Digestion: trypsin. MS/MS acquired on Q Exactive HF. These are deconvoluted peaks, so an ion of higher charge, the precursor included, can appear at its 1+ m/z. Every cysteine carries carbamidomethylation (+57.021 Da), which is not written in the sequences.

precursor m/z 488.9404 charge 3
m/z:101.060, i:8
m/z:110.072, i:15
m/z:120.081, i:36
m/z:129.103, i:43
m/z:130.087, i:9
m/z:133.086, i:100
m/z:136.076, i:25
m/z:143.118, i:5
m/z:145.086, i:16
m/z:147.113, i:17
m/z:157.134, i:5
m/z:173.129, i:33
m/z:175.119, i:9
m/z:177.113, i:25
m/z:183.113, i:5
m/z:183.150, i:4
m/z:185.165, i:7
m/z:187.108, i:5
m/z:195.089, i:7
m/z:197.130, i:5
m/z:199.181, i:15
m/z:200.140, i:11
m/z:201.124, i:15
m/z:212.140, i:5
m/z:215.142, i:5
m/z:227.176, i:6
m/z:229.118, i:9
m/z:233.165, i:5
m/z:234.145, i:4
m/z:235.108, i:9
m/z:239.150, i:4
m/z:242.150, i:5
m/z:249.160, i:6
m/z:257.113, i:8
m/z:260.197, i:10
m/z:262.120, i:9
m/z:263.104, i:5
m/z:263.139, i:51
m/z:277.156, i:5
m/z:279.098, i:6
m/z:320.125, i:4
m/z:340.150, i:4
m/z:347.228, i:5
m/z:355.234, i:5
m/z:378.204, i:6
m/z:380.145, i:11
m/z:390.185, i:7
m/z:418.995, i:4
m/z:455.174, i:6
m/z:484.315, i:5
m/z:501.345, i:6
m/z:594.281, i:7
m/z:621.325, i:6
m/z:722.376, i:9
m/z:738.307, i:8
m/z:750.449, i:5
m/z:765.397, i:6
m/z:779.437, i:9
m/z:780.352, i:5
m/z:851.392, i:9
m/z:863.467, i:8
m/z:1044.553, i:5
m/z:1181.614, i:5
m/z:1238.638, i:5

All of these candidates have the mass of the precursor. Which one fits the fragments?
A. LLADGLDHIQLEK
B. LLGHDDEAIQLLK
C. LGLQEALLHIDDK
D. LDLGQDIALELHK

The answer is B.

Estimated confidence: 99%
Assignments:
y1: 147.11
y2: 260.20
y4: 501.35
y9: 1044.55
y10: 1181.61
y11: 1238.64
b2: 227.18
b7: 780.35
b8: 851.39
y1-H2O: 129.10
y1-NH3: 130.09
y4-NH3: 484.32
a2: 199.18
immonium H: 110.07